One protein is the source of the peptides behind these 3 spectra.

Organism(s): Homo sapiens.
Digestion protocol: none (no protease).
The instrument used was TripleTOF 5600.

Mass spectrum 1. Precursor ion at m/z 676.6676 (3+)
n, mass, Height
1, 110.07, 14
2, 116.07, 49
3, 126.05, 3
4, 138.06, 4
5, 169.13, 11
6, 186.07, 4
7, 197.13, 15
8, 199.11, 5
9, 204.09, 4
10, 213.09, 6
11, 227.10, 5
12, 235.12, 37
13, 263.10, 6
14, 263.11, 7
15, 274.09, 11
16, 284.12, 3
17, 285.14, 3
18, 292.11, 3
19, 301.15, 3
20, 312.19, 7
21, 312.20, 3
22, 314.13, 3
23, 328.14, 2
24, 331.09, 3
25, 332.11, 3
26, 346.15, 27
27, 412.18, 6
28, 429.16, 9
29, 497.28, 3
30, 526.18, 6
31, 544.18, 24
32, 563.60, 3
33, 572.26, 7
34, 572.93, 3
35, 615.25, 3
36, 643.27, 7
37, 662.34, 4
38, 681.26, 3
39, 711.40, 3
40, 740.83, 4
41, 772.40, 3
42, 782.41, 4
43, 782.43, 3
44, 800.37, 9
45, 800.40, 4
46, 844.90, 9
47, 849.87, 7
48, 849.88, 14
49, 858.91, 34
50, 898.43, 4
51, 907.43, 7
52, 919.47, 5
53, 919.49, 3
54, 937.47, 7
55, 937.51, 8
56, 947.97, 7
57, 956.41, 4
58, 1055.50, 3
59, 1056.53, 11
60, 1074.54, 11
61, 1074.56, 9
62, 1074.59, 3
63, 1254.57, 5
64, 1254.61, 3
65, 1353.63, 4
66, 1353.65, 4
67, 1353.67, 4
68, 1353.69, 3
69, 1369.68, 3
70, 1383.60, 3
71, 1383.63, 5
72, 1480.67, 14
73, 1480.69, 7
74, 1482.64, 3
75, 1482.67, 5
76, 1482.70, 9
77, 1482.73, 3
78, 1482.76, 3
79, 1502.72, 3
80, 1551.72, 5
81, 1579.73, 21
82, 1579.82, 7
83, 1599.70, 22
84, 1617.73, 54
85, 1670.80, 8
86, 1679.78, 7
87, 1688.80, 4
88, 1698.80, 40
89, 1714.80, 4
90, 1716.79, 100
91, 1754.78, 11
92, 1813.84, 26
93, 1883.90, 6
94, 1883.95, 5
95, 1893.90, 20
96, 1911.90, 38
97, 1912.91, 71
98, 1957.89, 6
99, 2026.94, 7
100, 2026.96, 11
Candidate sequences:
* HPEGQLKFHPDTDDVPVP [99%]
Annotated peaks: 110.07 immonium H, 197.13 y2-H2O, 213.09 PD internal, 227.10 PE internal, 235.12 b2, 284.12 PEG internal, 285.14 FH internal, 312.19 y3, 332.11 DTD internal, 346.15 b3-H2O, 412.18 PEGQ internal, 429.16 PDTD internal, 544.18 PDTDD internal, 662.34 b6, 772.40 b7-H2O, 800.37 b14-H2O++, 849.88 b15-H2O++, 858.91 b15++, 898.43 b16-H2O++, 907.43 b16++, 919.47 b8-H2O, 937.47 b8, 947.97 b17-H2O++, 1056.53 b9-H2O, 1074.56 b9, 1369.68 b12-H2O, 1502.72 b13, 1599.70 b14-H2O, 1617.73 b14, 1688.80 a15, 1698.80 b15-H2O, 1716.79 b15, 1813.84 b16, 1912.91 b17

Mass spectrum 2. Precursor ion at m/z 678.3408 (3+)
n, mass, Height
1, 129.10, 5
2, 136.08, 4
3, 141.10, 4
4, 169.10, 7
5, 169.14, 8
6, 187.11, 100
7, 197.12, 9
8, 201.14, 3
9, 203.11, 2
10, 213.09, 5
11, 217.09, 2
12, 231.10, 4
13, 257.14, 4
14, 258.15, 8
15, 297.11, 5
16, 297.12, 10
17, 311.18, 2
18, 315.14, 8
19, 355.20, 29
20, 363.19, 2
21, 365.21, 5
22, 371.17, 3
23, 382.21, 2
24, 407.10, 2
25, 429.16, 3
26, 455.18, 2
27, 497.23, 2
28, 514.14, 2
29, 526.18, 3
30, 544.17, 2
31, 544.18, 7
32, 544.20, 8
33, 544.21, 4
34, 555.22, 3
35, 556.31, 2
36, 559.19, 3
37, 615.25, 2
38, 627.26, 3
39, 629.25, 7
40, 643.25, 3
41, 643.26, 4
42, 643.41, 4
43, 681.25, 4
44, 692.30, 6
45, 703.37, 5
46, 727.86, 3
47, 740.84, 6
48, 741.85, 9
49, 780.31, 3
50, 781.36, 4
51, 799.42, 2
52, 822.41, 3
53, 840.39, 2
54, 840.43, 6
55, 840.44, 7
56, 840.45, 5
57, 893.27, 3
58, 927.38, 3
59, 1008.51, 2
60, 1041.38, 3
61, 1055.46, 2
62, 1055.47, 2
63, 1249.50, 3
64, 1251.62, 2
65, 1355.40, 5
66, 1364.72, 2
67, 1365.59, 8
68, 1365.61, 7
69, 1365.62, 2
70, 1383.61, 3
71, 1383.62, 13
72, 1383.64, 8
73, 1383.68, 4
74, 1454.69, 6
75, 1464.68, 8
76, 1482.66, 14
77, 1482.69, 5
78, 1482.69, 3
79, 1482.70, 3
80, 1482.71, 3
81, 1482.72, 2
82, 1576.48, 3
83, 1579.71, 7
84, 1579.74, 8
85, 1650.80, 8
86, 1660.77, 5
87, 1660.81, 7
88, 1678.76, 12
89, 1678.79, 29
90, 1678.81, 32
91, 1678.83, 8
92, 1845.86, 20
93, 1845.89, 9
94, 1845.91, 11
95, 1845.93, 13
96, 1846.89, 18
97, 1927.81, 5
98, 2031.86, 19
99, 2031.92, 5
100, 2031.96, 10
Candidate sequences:
* EGQLKFHPDTDDVPVPAPA [99%]
Annotated peaks: 169.10 y2-H2O, 187.11 y2, 258.15 y3, 297.11 b3-H2O, 355.20 y4, 429.16 PDTD internal, 544.18 PDTDD internal, 556.31 b5, 643.26 PDTDDV internal, 692.30 b12++, 703.37 b6, 741.85 b13++, 781.36 b14-H2O++, 822.41 b7-H2O, 840.44 b7, 1365.61 b12-H2O, 1383.62 b12, 1454.69 a13, 1464.68 b13-H2O, 1482.69 b13, 1579.74 b14, 1660.81 b15-H2O, 1678.81 b15, 1846.89 b17

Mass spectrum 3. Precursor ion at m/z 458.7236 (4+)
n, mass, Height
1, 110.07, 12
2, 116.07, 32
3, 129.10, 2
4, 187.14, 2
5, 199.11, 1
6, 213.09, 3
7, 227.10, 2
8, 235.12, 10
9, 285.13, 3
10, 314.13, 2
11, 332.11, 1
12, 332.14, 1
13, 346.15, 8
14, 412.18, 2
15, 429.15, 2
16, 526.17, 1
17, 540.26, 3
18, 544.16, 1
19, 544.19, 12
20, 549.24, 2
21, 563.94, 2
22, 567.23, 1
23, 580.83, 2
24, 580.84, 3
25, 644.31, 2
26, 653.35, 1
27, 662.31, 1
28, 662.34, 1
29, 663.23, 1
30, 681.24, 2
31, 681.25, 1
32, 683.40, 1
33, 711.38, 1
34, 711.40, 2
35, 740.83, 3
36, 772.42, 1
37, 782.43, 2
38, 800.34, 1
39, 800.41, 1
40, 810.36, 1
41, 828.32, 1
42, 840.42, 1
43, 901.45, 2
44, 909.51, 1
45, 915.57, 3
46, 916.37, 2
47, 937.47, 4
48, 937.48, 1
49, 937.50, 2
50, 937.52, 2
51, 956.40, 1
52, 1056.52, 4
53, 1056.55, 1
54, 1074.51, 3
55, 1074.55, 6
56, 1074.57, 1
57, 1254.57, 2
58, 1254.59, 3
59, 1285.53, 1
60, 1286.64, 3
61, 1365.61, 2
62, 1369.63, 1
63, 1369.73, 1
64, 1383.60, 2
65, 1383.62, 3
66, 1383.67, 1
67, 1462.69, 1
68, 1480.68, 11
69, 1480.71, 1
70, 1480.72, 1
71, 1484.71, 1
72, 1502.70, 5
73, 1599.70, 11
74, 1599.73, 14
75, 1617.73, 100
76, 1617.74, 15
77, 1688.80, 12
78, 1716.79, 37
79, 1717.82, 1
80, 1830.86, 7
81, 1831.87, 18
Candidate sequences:
* HPEGQLKFHPDTDDVP [99%]
Annotated peaks: 110.07 immonium H, 116.07 y1, 199.11 PE-CO internal, 213.09 PD internal, 227.10 PE internal, 235.12 b2, 285.13 FH internal, 332.11 DTD internal, 346.15 b3-H2O, 544.19 PDTDD internal, 549.24 b5, 644.31 b6-H2O, 662.34 b6, 772.42 b7-H2O, 937.48 b8, 1056.55 b9-H2O, 1074.55 b9, 1286.64 b11, 1484.71 b13-H2O, 1502.70 b13, 1599.73 b14-H2O, 1617.73 b14, 1688.80 a15, 1716.79 b15, 1831.87 precursor

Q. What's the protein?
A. Nucleobindin-1 (NUCB1, Q02818).

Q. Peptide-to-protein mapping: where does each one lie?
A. HPEGQLKFHPDTDDVP (415-430), HPEGQLKFHPDTDDVPVP (415-432), EGQLKFHPDTDDVPVPAPA (417-435).

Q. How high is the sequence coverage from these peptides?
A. Covered residues: 21/461 (5%).